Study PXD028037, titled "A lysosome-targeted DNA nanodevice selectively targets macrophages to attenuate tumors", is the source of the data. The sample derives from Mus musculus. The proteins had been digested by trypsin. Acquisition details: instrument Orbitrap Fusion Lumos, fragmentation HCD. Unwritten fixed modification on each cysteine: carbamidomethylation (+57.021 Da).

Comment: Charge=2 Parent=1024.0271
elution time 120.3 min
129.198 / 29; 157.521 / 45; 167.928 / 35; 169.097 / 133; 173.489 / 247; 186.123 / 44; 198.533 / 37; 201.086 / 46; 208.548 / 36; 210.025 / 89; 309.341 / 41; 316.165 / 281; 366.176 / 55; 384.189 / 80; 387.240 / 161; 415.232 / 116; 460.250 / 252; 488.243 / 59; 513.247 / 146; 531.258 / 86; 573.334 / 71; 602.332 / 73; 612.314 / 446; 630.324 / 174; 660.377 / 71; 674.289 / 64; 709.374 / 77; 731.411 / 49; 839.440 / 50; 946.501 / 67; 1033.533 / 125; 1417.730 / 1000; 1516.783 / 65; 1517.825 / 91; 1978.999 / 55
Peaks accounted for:
169.097  int(PA)
316.165  int(PAF)
366.176  b5-H2O
384.189  b5
415.232  int(PAFV)
460.250  y4
513.247  b6-H2O
531.258  b6
573.334  y5
602.332  a7
612.314  b7-H2O
630.324  b7
660.377  y6
709.374  y14++
731.411  y7
946.501  y9
1033.533  y10
1417.730  y14
1516.783  y15
Proposed sequence: GGTPAFVPSSLSSQASLPTSR
Confidence in the match: fairly high
Not ruled out: nothing close
Precursor mass error: +0.7 ppm; Bond coverage: 9 of 20; Source protein: PDZ and LIM domain protein 2 (Pdlim2, Q8R1G6); Protein positions: 252-272; Precursor neutral mass: 2046.040 Da